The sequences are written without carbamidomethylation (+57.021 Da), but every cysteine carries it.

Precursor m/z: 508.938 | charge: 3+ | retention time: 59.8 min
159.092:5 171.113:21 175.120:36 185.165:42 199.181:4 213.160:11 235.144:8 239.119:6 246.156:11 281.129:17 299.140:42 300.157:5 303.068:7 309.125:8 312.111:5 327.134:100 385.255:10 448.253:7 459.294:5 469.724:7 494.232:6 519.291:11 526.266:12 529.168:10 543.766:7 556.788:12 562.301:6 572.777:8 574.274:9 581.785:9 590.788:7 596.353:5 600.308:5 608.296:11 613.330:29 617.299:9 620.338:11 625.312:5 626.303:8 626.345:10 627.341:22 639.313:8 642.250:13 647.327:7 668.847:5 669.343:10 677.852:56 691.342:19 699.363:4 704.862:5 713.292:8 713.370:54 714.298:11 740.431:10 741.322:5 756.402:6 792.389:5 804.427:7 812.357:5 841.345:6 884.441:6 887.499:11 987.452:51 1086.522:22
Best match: no reliable match

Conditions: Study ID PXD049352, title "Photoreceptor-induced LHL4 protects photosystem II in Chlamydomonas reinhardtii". Organism: Chlamydomonas reinhardtii. The digestion used trypsin. Spectrometer: Orbitrap Exploris 480.